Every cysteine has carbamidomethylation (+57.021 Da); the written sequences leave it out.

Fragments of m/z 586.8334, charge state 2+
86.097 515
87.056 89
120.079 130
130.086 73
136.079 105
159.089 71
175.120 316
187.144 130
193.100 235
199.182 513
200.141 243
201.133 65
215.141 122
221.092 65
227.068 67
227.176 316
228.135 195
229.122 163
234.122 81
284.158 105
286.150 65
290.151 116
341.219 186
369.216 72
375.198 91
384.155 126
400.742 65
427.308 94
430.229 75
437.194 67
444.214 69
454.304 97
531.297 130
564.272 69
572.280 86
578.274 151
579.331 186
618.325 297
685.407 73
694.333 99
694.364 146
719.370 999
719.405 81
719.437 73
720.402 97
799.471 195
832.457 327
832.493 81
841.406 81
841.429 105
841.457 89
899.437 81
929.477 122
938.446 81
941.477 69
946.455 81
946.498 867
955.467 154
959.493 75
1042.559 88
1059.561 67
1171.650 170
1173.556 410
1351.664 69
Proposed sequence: LLNITSIQDR
Probability correct: 99%
Could also be: none close
Modifications: none
Formula: C50H89N15O17
Calculated monoisotopic mass: 1171.6561 Da
Error: -3.3 ppm
Explained intensity: 56%
Bonds covered: 7 of 9
Observed mass: 1171.652 Da
Residues the ladder does not order: I7-Q8
Peak labels:
719.370: y6
946.498: y8
86.097: Imm-L/I
199.182: a2
832.457: y7
175.120: y1
227.176: b2
618.325: y5
200.141: int LN-CO
228.135: int LN
341.219: b3
187.144: int IT-CO
531.297: y4
215.141: int IT
929.477: y8-NH3
290.151: y2
454.304: b4
87.056: Imm-N
1042.559: y9-NH3
430.229: int TSIQ
444.214: int SIQD

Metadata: The sample is from Schistosoma haematobium. Conditions of this sample: run type: fraction series; strain: Egyptian strain; extract: OFFGEL fraction, trypsin digest; fraction: 10. Proteolysis was carried out with trypsin. MS instrument: TripleTOF 5600.